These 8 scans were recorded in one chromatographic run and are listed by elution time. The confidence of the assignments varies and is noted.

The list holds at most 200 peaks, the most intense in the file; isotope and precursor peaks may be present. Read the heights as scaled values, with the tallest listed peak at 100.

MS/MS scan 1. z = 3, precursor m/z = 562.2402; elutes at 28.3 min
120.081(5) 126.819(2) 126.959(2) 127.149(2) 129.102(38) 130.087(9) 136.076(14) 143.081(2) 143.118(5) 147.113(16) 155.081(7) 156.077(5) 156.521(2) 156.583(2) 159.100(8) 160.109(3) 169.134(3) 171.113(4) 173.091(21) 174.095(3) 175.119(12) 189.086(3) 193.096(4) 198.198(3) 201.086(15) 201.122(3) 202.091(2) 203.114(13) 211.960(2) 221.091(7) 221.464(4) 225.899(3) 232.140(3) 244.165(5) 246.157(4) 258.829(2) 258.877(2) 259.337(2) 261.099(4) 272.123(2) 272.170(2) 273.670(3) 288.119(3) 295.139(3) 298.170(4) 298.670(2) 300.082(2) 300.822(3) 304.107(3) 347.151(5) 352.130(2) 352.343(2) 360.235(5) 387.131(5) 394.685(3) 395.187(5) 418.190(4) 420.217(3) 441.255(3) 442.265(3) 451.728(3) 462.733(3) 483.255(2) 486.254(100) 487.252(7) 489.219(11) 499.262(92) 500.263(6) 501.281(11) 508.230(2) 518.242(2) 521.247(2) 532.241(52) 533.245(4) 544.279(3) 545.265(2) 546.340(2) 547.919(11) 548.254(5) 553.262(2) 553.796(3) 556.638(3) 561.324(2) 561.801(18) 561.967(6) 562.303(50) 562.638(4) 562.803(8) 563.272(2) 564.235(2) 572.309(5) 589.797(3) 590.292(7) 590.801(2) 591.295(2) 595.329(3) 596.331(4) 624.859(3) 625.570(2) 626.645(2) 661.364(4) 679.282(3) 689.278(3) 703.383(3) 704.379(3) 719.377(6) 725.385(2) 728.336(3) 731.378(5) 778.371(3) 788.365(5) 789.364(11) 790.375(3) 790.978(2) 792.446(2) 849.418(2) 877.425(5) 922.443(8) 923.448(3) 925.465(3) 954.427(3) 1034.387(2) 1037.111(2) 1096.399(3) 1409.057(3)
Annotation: nothing assigned
Putative peptide: no confident match
Observed mass: 1683.699 Da

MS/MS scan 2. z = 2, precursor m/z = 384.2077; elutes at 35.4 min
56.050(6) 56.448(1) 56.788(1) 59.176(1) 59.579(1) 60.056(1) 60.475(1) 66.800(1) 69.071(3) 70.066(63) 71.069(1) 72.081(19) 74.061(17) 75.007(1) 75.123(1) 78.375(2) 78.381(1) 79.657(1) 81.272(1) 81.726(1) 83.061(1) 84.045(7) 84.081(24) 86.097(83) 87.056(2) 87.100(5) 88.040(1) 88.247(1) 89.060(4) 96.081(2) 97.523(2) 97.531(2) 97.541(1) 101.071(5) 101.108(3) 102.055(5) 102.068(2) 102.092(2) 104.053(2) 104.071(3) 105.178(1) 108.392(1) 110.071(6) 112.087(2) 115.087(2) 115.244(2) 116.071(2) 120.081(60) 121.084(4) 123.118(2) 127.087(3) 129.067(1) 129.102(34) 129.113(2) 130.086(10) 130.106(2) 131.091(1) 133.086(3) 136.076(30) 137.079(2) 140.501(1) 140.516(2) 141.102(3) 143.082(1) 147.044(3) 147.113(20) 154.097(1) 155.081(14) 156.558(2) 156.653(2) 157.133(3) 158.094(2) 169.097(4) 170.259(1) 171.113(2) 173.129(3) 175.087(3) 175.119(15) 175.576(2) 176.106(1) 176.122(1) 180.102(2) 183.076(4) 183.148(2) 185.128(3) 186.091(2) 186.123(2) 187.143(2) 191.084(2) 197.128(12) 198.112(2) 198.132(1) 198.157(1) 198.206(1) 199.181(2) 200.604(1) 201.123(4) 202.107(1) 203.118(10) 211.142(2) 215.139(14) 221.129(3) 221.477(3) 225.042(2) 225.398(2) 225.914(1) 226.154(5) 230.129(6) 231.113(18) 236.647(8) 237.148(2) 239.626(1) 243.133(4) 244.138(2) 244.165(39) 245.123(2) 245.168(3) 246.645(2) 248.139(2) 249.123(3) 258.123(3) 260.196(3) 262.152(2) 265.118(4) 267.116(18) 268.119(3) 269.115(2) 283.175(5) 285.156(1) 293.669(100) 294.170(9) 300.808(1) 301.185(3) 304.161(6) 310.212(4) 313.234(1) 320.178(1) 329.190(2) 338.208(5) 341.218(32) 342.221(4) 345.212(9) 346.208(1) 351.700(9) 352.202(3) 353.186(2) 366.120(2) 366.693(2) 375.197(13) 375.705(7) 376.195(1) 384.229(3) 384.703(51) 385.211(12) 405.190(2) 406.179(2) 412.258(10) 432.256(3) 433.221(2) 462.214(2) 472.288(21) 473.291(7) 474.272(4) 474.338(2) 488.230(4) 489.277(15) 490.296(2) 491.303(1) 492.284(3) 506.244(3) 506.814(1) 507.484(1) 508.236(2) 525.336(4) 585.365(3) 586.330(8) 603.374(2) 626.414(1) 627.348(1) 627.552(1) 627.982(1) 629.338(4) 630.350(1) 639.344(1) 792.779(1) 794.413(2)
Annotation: nothing assigned
Putative peptide: no reliable match
Observed mass: 766.401 Da

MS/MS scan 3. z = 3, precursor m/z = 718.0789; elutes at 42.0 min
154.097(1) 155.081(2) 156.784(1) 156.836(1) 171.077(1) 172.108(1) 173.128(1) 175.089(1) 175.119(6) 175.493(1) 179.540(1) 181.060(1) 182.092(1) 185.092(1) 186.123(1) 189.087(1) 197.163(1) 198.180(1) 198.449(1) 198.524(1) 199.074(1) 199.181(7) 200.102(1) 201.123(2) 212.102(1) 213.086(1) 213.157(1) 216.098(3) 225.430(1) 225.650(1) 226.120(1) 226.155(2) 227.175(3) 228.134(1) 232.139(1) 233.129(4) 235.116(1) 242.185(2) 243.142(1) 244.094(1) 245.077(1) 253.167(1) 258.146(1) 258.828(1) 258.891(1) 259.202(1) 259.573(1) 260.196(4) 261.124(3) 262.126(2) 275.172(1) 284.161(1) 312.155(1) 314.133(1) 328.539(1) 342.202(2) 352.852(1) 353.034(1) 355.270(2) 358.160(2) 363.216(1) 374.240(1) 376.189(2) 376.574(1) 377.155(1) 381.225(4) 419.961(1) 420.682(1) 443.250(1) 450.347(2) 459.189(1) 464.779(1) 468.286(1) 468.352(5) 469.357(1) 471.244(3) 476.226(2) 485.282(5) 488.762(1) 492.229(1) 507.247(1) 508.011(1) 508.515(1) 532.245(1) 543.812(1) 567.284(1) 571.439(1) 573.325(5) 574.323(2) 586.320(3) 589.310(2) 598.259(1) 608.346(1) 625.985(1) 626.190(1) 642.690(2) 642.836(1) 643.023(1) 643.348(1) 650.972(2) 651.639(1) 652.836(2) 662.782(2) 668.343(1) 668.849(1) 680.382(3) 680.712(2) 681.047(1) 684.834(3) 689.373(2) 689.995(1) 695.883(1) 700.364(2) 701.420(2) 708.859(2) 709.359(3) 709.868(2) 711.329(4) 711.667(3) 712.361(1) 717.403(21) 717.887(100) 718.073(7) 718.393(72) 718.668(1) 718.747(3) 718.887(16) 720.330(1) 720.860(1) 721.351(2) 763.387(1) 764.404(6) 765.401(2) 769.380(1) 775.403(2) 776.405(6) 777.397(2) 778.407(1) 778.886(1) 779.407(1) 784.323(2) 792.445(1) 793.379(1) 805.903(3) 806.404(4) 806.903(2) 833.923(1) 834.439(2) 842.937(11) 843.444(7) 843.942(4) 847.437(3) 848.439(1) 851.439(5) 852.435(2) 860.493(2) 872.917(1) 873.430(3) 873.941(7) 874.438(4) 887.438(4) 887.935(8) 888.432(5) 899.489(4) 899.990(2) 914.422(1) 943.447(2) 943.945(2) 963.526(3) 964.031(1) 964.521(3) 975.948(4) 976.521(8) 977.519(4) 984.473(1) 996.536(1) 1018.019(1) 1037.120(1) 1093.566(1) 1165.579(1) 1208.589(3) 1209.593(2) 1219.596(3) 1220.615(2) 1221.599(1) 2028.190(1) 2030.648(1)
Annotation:
- y2, 260.20
- y5, 573.33
- y6, 701.42
- y8²⁺, 464.78
- y10²⁺, 543.81
- y15²⁺, 842.94
- y16²⁺, 899.49
- y17²⁺, 963.53
- y17³⁺, 642.69
- y18³⁺, 680.38
- b2, 227.18
- b3, 355.27
- b4, 468.35
- y2-H2O, 242.19
- y6-H2O²⁺, 342.20
- y13-H2O²⁺, 721.35
- y15-H2O²⁺, 833.92
- y15-NH3²⁺, 834.44
- b4-H2O, 450.35
- a2, 199.18
- parent³⁺, 718.07
- int. PSE, 314.13
- b4 M+1, 469.36
- y17³⁺ M+1, 643.02
- y18³⁺ M+1, 680.71
- y18³⁺ M+2, 681.05
- y15²⁺ M+1, 843.44
- y15²⁺ M+2, 843.94
- y16²⁺ M+1, 899.99
- y17²⁺ M+1, 964.03
Putative peptide: ILKLPKEEDSANLKPSELK [90%]
Molecular formula: C96H166N24O31
Precursor error: -0.1 ppm
Backbone bonds with an ion: 9 of 18
Source protein: CD2-associated protein (CD2AP, Q9Y5K6)
Species: Homo sapiens
Observed mass: 2151.215 Da

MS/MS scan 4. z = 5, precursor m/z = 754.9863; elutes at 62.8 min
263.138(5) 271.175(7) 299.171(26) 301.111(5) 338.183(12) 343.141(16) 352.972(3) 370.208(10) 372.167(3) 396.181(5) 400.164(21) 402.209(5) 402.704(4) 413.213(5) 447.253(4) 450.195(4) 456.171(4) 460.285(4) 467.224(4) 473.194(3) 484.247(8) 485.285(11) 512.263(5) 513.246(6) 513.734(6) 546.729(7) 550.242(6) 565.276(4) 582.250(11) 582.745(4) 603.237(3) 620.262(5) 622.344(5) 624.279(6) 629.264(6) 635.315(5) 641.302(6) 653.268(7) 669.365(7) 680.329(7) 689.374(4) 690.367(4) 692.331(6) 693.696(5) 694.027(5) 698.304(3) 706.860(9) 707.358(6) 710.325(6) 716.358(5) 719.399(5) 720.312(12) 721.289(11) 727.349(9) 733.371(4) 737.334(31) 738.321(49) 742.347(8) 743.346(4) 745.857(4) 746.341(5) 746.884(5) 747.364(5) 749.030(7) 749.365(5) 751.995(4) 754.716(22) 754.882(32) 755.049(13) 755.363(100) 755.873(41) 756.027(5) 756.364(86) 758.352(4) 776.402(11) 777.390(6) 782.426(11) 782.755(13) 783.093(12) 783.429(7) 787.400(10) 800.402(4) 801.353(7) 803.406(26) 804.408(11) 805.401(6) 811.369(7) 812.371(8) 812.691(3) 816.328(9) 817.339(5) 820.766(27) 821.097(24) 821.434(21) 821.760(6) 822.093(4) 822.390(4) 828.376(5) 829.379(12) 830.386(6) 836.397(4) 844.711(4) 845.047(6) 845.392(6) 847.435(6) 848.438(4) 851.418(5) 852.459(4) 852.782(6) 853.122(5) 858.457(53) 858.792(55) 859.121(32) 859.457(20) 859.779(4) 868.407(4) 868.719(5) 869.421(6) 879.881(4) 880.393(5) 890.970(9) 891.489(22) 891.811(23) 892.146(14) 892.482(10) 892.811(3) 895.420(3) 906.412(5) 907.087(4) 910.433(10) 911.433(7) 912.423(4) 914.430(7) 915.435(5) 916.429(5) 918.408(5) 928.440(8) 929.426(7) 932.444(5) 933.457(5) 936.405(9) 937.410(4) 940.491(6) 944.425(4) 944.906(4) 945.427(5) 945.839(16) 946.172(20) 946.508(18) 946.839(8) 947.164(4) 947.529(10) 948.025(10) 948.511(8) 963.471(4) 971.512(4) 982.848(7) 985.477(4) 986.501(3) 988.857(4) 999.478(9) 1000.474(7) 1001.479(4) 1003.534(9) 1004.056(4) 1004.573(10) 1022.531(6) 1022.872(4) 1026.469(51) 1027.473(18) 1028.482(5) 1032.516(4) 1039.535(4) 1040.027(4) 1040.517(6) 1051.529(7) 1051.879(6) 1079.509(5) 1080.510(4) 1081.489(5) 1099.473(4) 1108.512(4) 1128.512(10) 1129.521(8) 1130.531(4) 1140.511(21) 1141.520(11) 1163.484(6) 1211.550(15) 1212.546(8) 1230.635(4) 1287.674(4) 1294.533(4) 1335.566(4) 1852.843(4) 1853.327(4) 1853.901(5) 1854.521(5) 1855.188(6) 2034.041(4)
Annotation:
- y4, 460.29
- y10, 1003.53
- y14²⁺, 719.40
- y17²⁺, 890.97
- y18²⁺, 947.53
- y19²⁺, 1004.06
- y23³⁺, 782.43
- y24²⁺, 1230.64
- y24³⁺, 820.77
- y25³⁺, 858.46
- y26³⁺, 891.49
- y27³⁺, 945.84
- b5, 473.19
- b6, 620.26
- b9, 936.41
- b10, 1099.47
- y2-NH3, 271.18
- b5-NH3, 456.17
- b6-NH3, 603.24
- b9-H2O, 918.41
- y23³⁺ M+1, 782.76
- y23³⁺ M+2, 783.09
- y23³⁺ M+3, 783.43
- y24³⁺ M+1, 821.10
- y24³⁺ M+2, 821.43
- y25³⁺ M+1, 858.79
- y25³⁺ M+2, 859.12
- y25³⁺ M+3, 859.46
- b9 M+1, 937.41
- y27³⁺ M+1, 946.17
- y27³⁺ M+2, 946.51
- y27³⁺ M+3, 946.84
- y18²⁺ M+1, 948.03
Putative peptide: TAADNFSTQYVLDGSGHILSQKPSHLGQGTTVTALR [90%]
Molecular formula: C163H260N48O55
Precursor error: -1.9 ppm
Backbone bonds with an ion: 13 of 35
Source protein: PMS1 protein homolog 1 (PMS1, P54277)
Species: Homo sapiens
Observed mass: 3769.895 Da

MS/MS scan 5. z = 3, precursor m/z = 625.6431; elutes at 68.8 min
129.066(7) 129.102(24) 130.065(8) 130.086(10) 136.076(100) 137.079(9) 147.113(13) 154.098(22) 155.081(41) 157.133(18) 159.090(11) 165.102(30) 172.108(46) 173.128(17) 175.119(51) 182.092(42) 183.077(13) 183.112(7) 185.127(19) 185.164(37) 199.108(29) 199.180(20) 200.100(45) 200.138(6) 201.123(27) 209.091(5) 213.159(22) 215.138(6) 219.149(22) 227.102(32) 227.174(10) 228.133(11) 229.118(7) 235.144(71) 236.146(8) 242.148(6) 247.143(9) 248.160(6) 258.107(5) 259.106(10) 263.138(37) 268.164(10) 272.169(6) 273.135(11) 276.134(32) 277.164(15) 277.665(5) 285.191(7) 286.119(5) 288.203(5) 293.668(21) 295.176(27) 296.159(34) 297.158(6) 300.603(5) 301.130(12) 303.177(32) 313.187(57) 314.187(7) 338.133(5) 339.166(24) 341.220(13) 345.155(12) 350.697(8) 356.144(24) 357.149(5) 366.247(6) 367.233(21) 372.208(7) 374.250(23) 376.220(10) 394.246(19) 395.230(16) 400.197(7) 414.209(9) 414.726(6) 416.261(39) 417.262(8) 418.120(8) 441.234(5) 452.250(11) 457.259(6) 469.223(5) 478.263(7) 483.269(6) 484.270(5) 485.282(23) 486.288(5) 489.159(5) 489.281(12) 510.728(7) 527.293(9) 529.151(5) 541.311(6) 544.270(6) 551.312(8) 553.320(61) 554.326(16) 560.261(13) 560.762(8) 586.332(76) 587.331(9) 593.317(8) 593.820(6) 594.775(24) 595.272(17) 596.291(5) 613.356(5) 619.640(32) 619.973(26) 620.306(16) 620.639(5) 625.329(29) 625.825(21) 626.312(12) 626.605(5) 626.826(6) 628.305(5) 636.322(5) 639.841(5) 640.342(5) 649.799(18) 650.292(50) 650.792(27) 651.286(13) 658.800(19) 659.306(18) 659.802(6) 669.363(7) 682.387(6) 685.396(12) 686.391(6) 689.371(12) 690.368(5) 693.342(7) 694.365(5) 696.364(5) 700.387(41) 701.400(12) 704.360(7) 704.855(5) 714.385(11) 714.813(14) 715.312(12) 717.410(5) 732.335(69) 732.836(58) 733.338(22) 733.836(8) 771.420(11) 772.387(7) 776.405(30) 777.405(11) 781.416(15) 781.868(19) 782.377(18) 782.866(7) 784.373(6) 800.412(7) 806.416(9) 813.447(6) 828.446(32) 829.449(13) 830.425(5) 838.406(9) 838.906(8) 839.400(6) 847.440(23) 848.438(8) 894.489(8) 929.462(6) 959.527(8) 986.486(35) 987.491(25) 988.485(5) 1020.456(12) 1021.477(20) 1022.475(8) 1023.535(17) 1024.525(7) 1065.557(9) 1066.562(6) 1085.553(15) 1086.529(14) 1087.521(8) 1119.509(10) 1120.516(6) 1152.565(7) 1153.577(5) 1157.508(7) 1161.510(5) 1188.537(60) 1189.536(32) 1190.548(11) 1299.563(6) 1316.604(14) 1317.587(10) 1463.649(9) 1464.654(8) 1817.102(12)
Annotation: nothing assigned
Putative peptide: unassigned
Observed mass: 1873.907 Da

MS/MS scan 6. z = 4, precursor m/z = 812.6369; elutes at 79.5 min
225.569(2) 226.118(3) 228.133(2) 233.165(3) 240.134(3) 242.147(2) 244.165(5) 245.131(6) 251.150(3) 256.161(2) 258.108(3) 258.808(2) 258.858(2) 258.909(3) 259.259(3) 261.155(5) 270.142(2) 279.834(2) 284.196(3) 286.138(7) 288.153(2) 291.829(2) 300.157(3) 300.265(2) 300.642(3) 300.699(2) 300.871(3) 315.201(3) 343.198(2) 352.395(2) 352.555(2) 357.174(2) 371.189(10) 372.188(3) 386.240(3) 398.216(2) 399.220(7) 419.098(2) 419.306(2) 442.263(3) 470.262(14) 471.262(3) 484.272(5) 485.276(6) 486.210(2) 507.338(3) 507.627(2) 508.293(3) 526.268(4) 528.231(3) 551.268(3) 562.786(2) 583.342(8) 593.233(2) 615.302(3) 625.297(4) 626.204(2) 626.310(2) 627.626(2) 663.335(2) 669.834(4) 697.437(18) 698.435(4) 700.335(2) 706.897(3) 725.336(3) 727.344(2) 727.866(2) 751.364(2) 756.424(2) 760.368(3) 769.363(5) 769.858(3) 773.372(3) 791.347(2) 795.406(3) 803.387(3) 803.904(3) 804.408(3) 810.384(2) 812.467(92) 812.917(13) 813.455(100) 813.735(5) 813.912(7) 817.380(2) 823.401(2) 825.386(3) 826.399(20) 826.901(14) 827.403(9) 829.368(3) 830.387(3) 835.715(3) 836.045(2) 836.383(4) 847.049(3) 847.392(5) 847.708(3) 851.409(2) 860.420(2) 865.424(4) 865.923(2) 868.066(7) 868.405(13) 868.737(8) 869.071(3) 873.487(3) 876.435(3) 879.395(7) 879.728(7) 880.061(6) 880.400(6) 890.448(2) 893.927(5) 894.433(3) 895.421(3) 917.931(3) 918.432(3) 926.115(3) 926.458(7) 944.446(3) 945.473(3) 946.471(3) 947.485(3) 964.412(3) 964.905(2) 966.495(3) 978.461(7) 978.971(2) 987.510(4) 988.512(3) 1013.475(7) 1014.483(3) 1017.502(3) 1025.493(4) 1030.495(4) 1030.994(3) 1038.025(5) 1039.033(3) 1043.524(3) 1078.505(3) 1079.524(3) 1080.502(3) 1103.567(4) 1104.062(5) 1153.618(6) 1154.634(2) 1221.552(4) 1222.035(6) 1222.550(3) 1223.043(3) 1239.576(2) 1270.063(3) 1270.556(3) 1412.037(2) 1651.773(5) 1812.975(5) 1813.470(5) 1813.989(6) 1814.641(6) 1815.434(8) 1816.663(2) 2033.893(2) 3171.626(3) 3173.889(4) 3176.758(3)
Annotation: nothing assigned
Putative peptide: unidentified
Observed mass: 3246.518 Da

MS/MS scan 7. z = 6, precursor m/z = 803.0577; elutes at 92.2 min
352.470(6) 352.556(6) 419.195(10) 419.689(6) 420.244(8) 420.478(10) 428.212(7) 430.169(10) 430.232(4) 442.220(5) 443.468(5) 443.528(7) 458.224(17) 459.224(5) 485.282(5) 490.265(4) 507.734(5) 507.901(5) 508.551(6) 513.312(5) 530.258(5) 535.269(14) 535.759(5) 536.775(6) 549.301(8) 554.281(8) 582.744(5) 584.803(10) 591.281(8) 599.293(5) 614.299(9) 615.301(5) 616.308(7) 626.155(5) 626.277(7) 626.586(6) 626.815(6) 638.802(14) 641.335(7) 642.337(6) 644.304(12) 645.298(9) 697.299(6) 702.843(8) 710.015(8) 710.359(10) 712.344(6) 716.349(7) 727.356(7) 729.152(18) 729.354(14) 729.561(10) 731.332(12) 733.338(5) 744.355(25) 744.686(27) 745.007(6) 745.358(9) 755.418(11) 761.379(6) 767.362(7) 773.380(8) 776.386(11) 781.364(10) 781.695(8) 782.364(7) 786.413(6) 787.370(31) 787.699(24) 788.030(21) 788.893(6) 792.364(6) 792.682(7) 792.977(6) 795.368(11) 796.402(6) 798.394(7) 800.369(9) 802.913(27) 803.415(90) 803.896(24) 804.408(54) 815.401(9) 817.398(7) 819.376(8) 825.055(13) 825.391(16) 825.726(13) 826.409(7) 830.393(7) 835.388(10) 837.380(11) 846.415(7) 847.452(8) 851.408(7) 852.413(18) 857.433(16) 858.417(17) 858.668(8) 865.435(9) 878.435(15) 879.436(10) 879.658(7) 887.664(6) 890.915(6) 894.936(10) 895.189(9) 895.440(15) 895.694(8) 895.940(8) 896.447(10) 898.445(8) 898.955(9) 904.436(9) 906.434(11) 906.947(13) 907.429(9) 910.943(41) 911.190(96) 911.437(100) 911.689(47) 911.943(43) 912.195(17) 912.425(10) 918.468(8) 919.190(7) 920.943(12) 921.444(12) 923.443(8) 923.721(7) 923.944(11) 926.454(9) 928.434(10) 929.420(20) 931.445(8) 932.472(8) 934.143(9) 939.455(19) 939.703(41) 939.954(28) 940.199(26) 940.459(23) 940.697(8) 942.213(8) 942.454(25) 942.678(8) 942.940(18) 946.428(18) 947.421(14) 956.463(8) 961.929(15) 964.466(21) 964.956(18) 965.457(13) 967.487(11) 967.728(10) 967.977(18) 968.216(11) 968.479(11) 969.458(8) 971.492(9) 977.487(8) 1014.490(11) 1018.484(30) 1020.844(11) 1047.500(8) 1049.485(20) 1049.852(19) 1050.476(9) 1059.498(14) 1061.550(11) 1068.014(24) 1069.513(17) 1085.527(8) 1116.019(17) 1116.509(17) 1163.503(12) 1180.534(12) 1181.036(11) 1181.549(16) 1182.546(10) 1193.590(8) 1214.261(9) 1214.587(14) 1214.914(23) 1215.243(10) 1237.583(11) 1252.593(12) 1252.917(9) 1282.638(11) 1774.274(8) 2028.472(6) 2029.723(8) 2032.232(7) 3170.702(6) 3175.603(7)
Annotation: nothing assigned
Putative peptide: no reliable match
Observed mass: 4812.303 Da

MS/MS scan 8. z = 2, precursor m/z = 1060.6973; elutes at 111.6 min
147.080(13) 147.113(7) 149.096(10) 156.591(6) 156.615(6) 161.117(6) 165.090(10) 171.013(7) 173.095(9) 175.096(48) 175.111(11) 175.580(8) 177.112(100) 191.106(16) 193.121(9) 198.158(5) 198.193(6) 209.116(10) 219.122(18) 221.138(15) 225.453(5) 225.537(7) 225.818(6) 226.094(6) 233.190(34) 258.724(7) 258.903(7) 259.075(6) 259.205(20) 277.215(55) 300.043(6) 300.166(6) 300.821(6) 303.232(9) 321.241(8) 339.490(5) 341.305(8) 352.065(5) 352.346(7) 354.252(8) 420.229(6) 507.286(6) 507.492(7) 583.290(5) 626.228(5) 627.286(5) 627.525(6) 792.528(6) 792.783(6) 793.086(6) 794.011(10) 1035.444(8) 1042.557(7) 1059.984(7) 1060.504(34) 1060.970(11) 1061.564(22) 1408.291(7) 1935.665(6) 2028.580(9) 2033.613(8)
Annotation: nothing assigned
Putative peptide: unassigned
Observed mass: 2119.380 Da

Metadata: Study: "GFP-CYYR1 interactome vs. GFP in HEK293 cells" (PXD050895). Organism of origin: Homo sapiens. The sample: strain: HEK293; material: cell lysate; extract: GFP-Trap affinity pull-down. Proteolytic enzyme: trypsin. Which instrument and fragmentation? Q Exactive HF-X and HCD.